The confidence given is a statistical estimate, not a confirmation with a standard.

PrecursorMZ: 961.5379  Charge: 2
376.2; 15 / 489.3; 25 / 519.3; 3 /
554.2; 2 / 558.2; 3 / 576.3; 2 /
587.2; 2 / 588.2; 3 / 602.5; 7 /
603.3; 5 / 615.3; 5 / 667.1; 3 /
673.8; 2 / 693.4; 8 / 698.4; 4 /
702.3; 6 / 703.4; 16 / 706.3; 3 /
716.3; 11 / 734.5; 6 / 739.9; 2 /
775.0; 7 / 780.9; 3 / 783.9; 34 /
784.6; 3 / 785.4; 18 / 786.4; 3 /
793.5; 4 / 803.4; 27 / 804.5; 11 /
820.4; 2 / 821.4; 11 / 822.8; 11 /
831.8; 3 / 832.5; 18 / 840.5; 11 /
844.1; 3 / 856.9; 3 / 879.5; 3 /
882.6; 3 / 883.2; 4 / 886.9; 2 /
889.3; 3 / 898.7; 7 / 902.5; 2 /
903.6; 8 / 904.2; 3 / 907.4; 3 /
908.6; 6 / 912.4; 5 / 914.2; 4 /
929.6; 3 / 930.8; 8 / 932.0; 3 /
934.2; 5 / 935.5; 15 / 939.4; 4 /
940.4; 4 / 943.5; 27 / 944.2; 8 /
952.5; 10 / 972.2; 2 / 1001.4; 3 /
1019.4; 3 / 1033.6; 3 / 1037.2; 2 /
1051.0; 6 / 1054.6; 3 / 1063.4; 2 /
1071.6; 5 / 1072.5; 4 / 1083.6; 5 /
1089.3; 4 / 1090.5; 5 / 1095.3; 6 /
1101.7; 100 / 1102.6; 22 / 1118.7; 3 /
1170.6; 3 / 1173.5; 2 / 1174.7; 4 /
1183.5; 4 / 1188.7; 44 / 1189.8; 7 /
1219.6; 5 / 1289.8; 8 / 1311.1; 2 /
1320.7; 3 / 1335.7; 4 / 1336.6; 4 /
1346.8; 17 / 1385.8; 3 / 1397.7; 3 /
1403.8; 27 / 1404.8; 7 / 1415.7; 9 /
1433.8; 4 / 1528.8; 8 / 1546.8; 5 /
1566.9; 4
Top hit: ELLYGGTSPTAETILK[+229.1629]
Probability correct: 0.99
Chemical formula: C84[13C]4H145N18[15N]O28 | Calculated monoisotopic mass: 1921.0611 Da | Matched intensity: 65% | Taxon: Homo sapiens
Peak annotations: y1 376.2 | y2 489.3 | y3 602.5 | y4 703.4 | y5 832.5 | y6 903.6 | y8 1101.7 | y9 1188.7 | y10 1289.8 | y11 1346.8 | y12 1403.8 | y13 1566.9 | y13 2+ 783.9 | y14 2+ 840.5 | b4 519.3 | b5 576.3 | b7 734.5 | b8 821.4 | b11 1090.5 | b12 1219.6 | b13 1320.7 | b14 1433.8 | b15 1546.8 | y8-H2O 1083.6 | y9-H2O 1170.6 | y12-H2O 1385.8 | y12-H2O 2+ 693.4 | b5-H2O 558.2 | b6-H2O 615.3 | b7-H2O 716.3 | b8-H2O 803.4 | b10-H2O 1001.4 | b14-H2O 1415.7 | b15-H2O 1528.8 | a7 706.3 | prec-H2O 2+ 952.5 | b8-H2O isotope 804.5 | y8 isotope 1102.6 | y9 isotope 1189.8 | y12 isotope 1404.8

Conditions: This sample is of Homo sapiens origin. Peptides were generated by digestion with trypsin. The instrument was Orbitrap Fusion Lumos, and the fragmentation method was CID. The fragment scans are low resolution (about ±0.5 m/z).